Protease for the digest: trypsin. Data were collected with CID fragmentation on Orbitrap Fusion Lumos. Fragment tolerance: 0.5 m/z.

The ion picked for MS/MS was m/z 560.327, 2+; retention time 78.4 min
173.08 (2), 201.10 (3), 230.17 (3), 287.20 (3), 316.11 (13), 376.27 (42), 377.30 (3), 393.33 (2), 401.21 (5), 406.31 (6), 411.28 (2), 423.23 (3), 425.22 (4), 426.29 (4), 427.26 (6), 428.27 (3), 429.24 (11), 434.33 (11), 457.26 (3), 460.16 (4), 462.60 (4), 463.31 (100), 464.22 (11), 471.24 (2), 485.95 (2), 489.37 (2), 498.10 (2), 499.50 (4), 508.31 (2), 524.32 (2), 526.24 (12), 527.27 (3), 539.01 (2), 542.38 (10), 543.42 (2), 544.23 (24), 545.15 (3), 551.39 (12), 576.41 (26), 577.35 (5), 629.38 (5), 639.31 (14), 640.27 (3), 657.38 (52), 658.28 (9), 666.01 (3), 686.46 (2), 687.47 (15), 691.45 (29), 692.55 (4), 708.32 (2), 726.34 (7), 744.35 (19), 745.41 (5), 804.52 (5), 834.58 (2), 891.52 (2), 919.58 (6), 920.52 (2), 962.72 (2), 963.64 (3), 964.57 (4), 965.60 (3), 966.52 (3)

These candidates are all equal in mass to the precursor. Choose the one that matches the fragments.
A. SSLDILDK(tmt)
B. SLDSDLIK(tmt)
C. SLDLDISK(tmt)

Option: C; peptide: SLDLDISK(tmt). Matching b and y ions: 3 for A, 8 for B and 13 for C.

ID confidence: 99%
Ion assignments:
  173.08 a2
  201.10 b2
  316.11 b3
  376.27 y1
  377.30 y1 13C
  401.21 a4
  411.28 b4-H2O
  429.24 b4
  463.31 y2
  464.22 y2 13C
  526.24 b5-H2O
  527.27 b5-H2O 13C
  544.23 b5
  545.15 b5 13C
  551.39 p-H2O(2+)
  576.41 y3
  577.35 y3 13C
  629.38 a6
  639.31 b6-H2O
  640.27 b6-H2O 13C
  657.38 b6
  658.28 b6 13C
  691.45 y4
  692.55 y4 13C
  726.34 b7-H2O
  744.35 b7
  745.41 b7 13C
  804.52 y5
  919.58 y6
  920.52 y6 13C